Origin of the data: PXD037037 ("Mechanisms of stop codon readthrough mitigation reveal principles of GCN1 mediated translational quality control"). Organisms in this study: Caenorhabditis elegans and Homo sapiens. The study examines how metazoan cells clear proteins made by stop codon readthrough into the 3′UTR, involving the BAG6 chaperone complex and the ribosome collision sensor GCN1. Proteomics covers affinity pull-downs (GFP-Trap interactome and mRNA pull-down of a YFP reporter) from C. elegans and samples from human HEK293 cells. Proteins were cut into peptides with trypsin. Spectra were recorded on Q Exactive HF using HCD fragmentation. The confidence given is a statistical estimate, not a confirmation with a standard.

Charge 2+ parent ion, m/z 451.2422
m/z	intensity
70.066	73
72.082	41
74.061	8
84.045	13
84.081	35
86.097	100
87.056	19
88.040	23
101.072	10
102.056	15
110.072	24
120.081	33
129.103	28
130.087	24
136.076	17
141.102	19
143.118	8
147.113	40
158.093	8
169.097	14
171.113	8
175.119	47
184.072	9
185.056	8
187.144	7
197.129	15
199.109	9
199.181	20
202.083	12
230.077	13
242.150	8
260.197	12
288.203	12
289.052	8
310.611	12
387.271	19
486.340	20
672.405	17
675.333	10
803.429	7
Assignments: V immonium (72.082), E-H2O immonium (84.045), L/I immonium (86.097), a1 (87.056), D immonium (88.040), E immonium (102.056), y1-NH3 (158.093), y1 (175.119), a2 (202.083), b2 (230.077), y2 (288.203), y3 (387.271), y4 (486.340), y6 (672.405)
ID: NDGEVVIR
Estimated probability: 0.99
Molecular formula: C37H64N12O14
Precursor mass error: +3.7 ppm
Explained intensity: 43%
Cleavages seen: 5 of 7
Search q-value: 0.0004
Protein match: Putative 1-acyl-sn-glycerol-3-phosphate acyltransferase acl-2 (acl-2, Q22267)
Location: 220-227
Precursor neutral mass: 900.470 Da
Order not fixed by the main ion series: N1-D2, G3-E4